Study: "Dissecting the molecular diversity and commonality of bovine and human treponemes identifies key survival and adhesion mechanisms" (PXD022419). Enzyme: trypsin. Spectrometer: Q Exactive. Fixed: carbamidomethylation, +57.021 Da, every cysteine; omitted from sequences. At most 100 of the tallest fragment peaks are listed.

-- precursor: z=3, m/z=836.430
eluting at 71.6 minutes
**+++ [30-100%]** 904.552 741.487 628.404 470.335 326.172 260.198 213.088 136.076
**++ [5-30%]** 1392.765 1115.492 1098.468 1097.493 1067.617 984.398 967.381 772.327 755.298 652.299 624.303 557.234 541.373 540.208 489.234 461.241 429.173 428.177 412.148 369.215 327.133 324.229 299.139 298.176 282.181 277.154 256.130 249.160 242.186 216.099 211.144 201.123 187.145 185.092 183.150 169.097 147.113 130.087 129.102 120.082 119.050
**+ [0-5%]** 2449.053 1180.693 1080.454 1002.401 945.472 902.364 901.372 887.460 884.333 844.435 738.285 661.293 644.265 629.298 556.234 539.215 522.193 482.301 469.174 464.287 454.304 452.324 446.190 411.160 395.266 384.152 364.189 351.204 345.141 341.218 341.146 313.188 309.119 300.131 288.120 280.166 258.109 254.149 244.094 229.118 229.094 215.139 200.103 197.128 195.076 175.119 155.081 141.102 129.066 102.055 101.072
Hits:
- AGGNEQSQETIPDLYYISAPILK, probability 0.99
Mods: none; Backbone bonds with an ion: 18 of 22; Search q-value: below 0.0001; From protein: DUF2846 domain-containing protein (FUT82_07675, A0A0B7GV89); Residues: 30-52
Fragment assignments: a2 101.072 | imm E 102.055 | b2 129.066 | y1-H2O 129.102 | y1-NH3 130.087 | imm Y 136.076 | int(AP-CO) 141.102 | y1 147.113 | int(AP) 169.097 | int(IP-CO) 183.150 | int(PD-CO) 185.092 | y3++ 187.145 | int(TI-H2O) 197.128 | int(IS) 201.123 | int(IP) 211.144 | int(PD) 213.088 | int(TI) 215.139 | int(QS) 216.099 | int(GGN) 229.094 | int(DL) 229.118 | y2-H2O 242.186 | int(NE) 244.094 | int(LY-CO) 249.160 | int(SAP) 256.130 | int(EQ) 258.109 | y2 260.198 | int(LY) 277.154 | int(API) 282.181 | int(YY-CO) 299.139 | b4 300.131 | int(PIL) 324.229 | int(IPD) 326.172 | int(YY) 327.133 | int(EQS) 345.141 | int(YIS) 364.189 | int(ISAP) 369.215 | int(APIL) 395.266 | b5-H2O 411.160 | b5-NH3 412.148 | b5 429.173 | int(SQET) 446.190 | y4-H2O 452.324 | y4 470.335 | int(PDLY) 489.234 | b6-NH3 540.208 | y5 541.373 | b6 557.234 | y6 628.404 | b7 644.265 | int(PDLYY) 652.299 | y7 741.487 | b8-NH3 755.298 | b8 772.327 | b9-NH3 884.333 | b9 901.372 | y8 904.552 | b10-H2O 984.398 | y9 1067.617 | b11-H2O 1097.493 | b11-NH3 1098.468 | b11 1115.492 | y10 1180.693